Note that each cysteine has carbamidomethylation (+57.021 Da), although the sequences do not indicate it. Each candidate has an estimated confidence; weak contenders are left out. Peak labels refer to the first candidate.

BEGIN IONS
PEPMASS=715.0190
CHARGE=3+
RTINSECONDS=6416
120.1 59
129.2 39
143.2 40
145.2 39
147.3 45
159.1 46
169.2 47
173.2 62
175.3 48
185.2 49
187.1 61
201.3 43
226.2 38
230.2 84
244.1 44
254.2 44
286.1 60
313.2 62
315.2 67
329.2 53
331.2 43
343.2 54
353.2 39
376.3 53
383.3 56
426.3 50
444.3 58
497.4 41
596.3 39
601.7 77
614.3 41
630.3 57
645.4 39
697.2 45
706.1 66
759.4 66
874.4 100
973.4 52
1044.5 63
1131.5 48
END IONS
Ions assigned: 175.3 -> y1 +R; 329.2 -> y3 +AT[Dehydrated]; 630.3 -> y6 +SVD; 759.4 -> y7 +E; 874.4 -> y8 +D; 973.4 -> y9 +V; 1044.5 -> y10 +A; 1131.5 -> y11 +S; 187.1 -> b2 +DA; 244.1 -> b3 +G; 331.2 -> b4 +S; 614.3 -> b7 +IAV; 596.3 -> b7-H2O; 159.1 -> a2; 426.3 -> b5-H2O or y4-H2O; 444.3 -> y4 or b5
What it could be:
  DAGSIAVGEVISAVDESVDAT[Dehydrated]R (confidence 50%)
  DAGSIAVGEVISAVDES[Dehydrated]VDATR (confidence 20%)
  DAGSIAVGEVISAVDESVD[Dehydrated]ATR (confidence 15%)
  none of these (confidence 15%)

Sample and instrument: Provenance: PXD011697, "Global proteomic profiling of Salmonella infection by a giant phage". Recorded for this sample: organism: Salmonella enterica serovar Typhimurium; material: cells; medium: M9CA medium with glucose. The digestion used trypsin. The instrument used was Orbitrap Fusion Lumos. Expect fragment mass errors of up to 0.5 m/z.